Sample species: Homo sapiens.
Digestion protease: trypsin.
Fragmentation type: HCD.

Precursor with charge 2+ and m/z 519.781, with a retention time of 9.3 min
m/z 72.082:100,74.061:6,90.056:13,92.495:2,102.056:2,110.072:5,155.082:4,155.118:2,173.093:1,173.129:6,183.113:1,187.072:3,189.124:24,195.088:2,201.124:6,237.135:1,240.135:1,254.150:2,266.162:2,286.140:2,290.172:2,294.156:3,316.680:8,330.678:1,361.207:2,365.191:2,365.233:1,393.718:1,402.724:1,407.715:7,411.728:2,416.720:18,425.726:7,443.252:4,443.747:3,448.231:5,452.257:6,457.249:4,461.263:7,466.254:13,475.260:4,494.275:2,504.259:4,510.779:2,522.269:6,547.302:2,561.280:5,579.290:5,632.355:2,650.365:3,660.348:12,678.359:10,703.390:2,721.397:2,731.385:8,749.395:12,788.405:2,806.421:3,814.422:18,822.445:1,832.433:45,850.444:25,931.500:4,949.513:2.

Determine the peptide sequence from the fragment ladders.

The precursor's neutral mass is 1037.547 Da, given m/z 519.781 and charge 2+.

y series | from C-terminus | start H2O + H+ (19.018):
y1 90.056: +71.038 = A
y2 189.124: +99.068 = V
y3 290.172: +101.048 = T
y4 361.207: +71.035 = A
MH+ - last y ion: 677.35 = a gap of unknown composition

Here is the b series, read from the N-terminus and starting from a proton (1.007):
b ion 187.072: +186.065 = a gap, perhaps W, or A + D, or E + G
b ion 286.140: +99.068 = V
b ion 522.269: +236.129 = a gap, perhaps H + V
b ion 579.290: +57.021 = G
b ion 678.359: +99.069 = V
b ion 749.395: +71.036 = A
b ion 850.444: +101.049 = T
b ion 949.513: +99.069 = V
Whole peptide (MH+, less water) minus the last b ion: 71.03 = A

These singly charged ions give only part of the sequence: <186.065>V<236.129>GVATVA.

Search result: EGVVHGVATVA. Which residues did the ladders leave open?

Gap 186.065 -> EG (186.064)
Gap 236.129 -> VH (236.127)
Calculated mass 1037.551 Da; observed 1037.547 Da.

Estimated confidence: very high
Fragment annotation: y1 +A = 90.056, y2 +V = 189.124, y3 +T = 290.172, y4 +A = 361.207, b2 +EG = 187.072, b3 +V = 286.140, b5 +VH = 522.269, b6 +G = 579.290, b7 +V = 678.359, b8 +A = 749.395, b9 +T = 850.444, b9²⁺ = 425.726, b10 +V = 949.513, b10²⁺ = 475.260, b5-H2O = 504.259, b6-H2O = 561.280, b7-H2O = 660.348, b7-H2O²⁺ = 330.678, b8-H2O = 731.385, b9-H2O = 832.433, b9-H2O²⁺ = 416.720, b10-H2O = 931.500, b10-H2O²⁺ = 466.254, a1 = 102.056, a5 = 494.275, a7 = 650.365, a8 = 721.397, a9 = 822.445, precursor-H2O²⁺ = 510.779, AT-H2O internal = 155.082, AT internal = 173.093, TV-CO internal = 173.129, TV-H2O internal = 183.113, HG internal = 195.088, TV internal = 201.124, VH internal = 237.135, VHG internal = 294.156, HGVA internal = 365.191, Imm-V = 72.082, Imm-T = 74.061, Imm-H = 110.072